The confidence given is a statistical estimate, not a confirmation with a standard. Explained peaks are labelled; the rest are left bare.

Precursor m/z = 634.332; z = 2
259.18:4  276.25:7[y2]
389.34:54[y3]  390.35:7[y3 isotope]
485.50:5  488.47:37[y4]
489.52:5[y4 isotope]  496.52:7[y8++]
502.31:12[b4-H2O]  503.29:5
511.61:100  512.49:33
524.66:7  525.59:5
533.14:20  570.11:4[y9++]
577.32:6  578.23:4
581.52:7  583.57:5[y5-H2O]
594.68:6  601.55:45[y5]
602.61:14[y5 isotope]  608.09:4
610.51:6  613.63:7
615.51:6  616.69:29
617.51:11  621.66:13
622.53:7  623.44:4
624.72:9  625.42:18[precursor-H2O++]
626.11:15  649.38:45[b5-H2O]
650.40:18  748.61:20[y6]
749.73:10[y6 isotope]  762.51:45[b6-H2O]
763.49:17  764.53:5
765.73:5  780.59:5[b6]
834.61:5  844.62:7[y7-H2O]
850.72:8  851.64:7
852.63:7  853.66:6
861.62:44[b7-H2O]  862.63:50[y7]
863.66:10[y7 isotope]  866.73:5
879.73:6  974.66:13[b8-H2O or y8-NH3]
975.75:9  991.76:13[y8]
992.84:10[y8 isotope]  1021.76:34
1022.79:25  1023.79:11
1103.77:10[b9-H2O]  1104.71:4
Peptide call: EFENFLVLEK - 99%
Molecular formula: C60H90N12O18
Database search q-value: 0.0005
Source protein: starch synthase (SS3, D8SEU0)
Measured neutral mass: 1266.649 Da
Residues the ladder does not order: E9-K10

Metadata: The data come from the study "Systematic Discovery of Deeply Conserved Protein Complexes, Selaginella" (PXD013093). The material is from Selaginella moellendorffii. Sample conditions: run type: fraction series; material: green tissue; extract: native protein extract, size exclusion chromatography; fraction: SEC fraction 06. The proteins had been digested by trypsin. Mass spectrometer used: Orbitrap Fusion Lumos. Fragments were measured at unit resolution, so match them within 0.5 m/z.